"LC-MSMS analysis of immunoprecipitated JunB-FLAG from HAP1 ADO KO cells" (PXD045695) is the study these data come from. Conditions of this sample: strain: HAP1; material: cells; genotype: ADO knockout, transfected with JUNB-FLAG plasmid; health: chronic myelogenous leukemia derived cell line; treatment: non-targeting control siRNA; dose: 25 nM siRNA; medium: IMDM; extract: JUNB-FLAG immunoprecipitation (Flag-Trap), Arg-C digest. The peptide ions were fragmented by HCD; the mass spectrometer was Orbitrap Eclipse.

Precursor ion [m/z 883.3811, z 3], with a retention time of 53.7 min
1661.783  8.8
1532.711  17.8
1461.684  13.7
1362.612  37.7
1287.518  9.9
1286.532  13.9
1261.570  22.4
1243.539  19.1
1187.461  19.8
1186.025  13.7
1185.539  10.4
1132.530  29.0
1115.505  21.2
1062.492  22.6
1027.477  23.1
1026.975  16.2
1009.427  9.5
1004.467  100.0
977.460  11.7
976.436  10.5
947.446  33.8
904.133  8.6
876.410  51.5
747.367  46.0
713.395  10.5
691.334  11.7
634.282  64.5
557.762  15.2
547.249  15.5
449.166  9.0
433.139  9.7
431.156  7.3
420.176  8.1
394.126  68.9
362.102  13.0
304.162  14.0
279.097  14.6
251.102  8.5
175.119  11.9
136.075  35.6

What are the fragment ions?
1004.467 y9, 394.126 b3, 634.282 y5, 876.410 y7, 747.367 y6, 1362.612 y12, 136.075 Imm-Y, 947.446 y8, 1132.530 y10, 1027.477 y18^2+ isotope, 1062.492 y19^2+, 1261.570 y11, 1115.505 y10-NH3, 1187.461 b10, 1532.711 y14, 1026.975 y18^2+, 547.249 y4, 557.762 y10-H2O^2+, 279.097 b2, 304.162 y2, 1286.532 b11, 1461.684 y13, 362.102 int. DDM, 175.119 y1, 433.139 int. DDMA, 251.102 a2, 420.176 int. C[Carbamidomethyl]MK

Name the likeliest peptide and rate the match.
YDDMATC[Carbamidomethyl]MKAVTEQGAELSNEER
Confidence: 0.99

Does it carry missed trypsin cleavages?
1: after K9.

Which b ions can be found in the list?
b2, b3, b10 and b11.

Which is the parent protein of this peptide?
14-3-3 protein theta (YWHAQ, P27348), residues 19 to 41.

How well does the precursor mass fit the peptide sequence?
Computed m/z 883.3806, giving +0.5 ppm error.